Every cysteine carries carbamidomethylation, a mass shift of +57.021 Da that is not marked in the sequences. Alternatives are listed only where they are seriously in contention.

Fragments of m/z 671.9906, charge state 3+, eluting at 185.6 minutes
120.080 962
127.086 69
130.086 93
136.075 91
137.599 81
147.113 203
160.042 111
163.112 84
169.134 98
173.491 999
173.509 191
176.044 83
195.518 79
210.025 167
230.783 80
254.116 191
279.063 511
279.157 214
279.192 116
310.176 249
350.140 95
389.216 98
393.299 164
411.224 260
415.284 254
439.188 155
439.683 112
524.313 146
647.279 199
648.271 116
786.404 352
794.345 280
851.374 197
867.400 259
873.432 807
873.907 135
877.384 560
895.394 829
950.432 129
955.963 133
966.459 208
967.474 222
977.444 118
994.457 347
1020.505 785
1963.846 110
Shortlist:
* NGPVEGAFTVFSDFLTYK with a sodium ion in place of a proton (+21.982 Da) (unlocalised) (confidence 90%)
Precursor neutral mass: 2012.950 Da
Matched peaks: 120.080 is Imm-F | 895.394 is b9 | 873.432 is y7 | 1020.505 is y8 | 877.384 is b9-H2O | 786.404 is y6 | 994.457 is b10 | 794.345 is b8 | 411.224 is y3 | 867.400 is a9 | 310.176 is y2 | 147.113 is y1 | 647.279 is b7 | 524.313 is y4 | 977.444 is b10-NH3 | 130.086 is y1-NH3 | 136.075 is Imm-Y

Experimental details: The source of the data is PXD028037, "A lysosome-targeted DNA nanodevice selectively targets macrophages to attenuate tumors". Sample origin: Mus musculus. Cells lysed in 4% sodium deoxycholate, reduced with DTT, alkylated with iodoacetamide, trypsin digested overnight, SDC removed by TFA precipitation, desalted on Oasis HLB µElution plate; LC-MS/MS on Orbitrap Fusion Lumos. The proteins underwent trypsin digestion. Which instrument and fragmentation? Orbitrap Fusion Lumos and HCD.